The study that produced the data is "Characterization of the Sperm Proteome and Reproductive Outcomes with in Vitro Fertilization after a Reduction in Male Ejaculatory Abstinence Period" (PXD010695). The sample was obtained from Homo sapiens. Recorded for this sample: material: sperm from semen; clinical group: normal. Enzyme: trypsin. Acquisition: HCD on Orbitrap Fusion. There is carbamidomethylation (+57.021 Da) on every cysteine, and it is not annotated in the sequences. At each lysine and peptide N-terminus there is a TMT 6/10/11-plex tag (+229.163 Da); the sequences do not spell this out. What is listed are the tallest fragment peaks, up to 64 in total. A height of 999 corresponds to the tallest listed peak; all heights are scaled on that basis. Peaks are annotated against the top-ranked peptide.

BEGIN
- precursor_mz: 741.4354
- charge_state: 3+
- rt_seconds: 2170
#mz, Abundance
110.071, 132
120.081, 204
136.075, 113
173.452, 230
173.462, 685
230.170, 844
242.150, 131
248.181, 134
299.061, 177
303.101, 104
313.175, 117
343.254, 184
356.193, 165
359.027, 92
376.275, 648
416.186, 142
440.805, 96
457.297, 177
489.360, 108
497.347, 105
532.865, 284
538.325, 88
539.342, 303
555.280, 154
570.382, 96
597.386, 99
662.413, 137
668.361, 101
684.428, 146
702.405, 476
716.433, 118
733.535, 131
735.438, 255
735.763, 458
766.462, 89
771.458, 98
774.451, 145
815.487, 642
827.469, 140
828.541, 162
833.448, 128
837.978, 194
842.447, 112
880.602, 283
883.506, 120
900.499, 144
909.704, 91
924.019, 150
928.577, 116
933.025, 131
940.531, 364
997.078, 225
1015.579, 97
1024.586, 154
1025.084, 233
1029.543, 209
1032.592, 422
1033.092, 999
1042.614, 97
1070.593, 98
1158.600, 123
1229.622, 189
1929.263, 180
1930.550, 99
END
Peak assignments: imm. F (120.081), intact tag (230.170), b1 (343.254), y1 (376.275), y3(2+) (440.805), b2 (457.297), y4(2+) (497.347), y5(2+) (532.865), b3 (570.382), y6(2+) (597.386), b4 (684.428), y2 (733.535), precursor-18(3+) (735.438), precursor-17(3+) (735.763), b5 (771.458), y3 (880.602), y11(2+) (883.506), b6 (900.499), b12(2+) (924.019), y12(2+) (940.531), b7 (1029.543), b9 (1229.622)
Call: INLNSEEEALFKK [99%]
Calculated mass: 2221.2927 Da
Precursor mass error: -3.7 ppm
Explained intensity: 39%
Source protein: L-lactate dehydrogenase C chain (LDHC, P07864)